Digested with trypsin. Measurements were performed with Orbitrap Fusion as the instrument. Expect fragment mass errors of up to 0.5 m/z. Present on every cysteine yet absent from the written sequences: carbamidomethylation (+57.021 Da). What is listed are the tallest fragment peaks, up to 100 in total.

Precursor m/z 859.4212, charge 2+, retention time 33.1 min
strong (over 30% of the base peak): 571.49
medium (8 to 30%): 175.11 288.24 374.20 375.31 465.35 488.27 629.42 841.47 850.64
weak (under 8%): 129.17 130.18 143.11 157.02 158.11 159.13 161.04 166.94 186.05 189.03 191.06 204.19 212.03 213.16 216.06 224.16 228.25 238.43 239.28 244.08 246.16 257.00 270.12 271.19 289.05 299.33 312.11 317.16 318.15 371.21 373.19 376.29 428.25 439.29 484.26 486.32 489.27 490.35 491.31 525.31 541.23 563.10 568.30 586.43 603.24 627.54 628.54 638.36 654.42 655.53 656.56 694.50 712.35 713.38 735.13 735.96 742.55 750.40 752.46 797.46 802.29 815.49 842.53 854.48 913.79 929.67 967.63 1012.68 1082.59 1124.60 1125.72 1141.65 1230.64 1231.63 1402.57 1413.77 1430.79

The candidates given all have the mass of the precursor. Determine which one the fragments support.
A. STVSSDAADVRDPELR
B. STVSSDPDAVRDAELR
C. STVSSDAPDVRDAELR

B fits best.

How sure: 0.99
Fragment assignments: 175.11 = y_1, 488.27 = y_4, 603.24 = y_5, 929.67 = y_8, 465.35 = y_8++, 571.49 = y_10++, 189.03 = b_2, 375.31 = b_4, 1230.64 = b_12, 158.11 = y_1-NH3, 586.43 = y_5-NH3, 841.47 = y_7-NH3, 1124.60 = y_10-NH3, 288.24 = y_2 or b_3, 850.64 = precursor-H2O++, 489.27 = y_4 iso1, 842.53 = y_7-NH3 iso1, 1125.72 = y_10-NH3 iso1, 1231.63 = b_12 iso1